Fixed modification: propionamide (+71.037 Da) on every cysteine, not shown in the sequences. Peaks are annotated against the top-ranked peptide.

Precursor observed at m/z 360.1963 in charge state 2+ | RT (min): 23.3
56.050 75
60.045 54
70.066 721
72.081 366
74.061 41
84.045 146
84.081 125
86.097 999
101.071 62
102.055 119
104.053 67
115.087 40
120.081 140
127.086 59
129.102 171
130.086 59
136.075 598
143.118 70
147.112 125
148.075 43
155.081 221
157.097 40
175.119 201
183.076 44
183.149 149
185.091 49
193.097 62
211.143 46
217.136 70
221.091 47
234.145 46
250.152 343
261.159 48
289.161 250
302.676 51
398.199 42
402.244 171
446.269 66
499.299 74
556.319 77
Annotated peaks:
ion	m/z
y1 +R	175.119
y3 +GG	289.161
y4 +L	402.244
y5 +P	499.299
y5^2	250.152
y6 +G	556.319
b2 +YG	221.091
a2	193.097
int(GP-CO)	127.086
int(GP)	155.081
int(PL-CO)	183.149
int(PL)	211.143
imm P	70.066
imm L/I	86.097
imm Y	136.075
Interpretation: YGPLGGR
Reliability: 0.98
Elemental formula: C32H50N10O9
Calculated monoisotopic mass: 718.3762 Da
Error: +2.5 ppm
Matched intensity: 65%
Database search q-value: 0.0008
From protein: Hyaluronan and proteoglycan link protein 2 (HAPLN2, Q9GZV7)
Species: Homo sapiens
Residues whose order the peaks leave open: none

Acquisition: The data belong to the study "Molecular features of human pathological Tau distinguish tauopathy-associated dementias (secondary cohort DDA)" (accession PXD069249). The specimen is from Homo sapiens. The sample: material: brain tissue, Brodmann area 39; extract: sarkosyl-insoluble fraction; clinical group: progressive supranuclear palsy. Peptides were produced with trypsin as the protease. Mass spectrometer Q Exactive HF, fragmentation HCD.